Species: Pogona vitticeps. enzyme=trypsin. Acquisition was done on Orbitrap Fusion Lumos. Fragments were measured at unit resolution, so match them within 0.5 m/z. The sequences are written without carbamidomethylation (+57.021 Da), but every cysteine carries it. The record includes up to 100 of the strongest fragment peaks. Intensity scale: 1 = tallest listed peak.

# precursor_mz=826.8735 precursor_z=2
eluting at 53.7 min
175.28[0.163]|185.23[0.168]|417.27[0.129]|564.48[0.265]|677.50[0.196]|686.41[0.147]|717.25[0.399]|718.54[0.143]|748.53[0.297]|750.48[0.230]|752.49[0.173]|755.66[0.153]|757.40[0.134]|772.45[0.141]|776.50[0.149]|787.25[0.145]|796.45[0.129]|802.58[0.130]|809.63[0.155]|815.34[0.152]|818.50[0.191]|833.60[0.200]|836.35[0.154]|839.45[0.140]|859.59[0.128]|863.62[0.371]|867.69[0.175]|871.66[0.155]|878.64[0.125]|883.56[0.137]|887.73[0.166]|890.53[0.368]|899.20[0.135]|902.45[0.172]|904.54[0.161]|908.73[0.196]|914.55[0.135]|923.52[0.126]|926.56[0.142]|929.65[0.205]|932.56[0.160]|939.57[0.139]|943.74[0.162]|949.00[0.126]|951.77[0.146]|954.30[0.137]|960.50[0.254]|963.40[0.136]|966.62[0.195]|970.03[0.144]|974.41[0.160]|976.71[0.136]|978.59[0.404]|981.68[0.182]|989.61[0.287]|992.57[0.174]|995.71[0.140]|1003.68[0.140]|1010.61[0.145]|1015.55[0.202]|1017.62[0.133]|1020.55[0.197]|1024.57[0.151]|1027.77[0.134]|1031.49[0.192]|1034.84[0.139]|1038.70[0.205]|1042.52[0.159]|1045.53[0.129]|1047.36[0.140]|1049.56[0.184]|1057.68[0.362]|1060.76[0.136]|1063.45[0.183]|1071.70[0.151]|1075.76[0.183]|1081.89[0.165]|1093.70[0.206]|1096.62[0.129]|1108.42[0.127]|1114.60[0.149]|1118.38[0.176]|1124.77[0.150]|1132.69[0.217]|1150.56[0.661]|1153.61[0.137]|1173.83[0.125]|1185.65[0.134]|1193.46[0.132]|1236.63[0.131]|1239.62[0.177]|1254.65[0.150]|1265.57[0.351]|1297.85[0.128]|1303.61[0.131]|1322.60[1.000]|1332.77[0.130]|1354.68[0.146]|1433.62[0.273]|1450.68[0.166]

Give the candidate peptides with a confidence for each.
1) TTQGDGDDDALFLER | confident, 99%

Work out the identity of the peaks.
- y1 or a2, 175.28
- b2-H2O, 185.23
- y3, 417.27
- y4, 564.48
- y5, 677.50
- y6, 748.53
- b8-H2O, 772.45
- y14^2, 776.50
- y7, 863.62
- y8, 978.59
- y9, 1093.70
- y10, 1150.56
- b12, 1236.63
- y11, 1265.57
- y12, 1322.60
- y13, 1450.68

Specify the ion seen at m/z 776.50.
m/z: 776.50 | Ion: y14^2 | Description: the last 14 residues (TQGDGDDDALFLER), charge 2+

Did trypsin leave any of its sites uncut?
None were missed.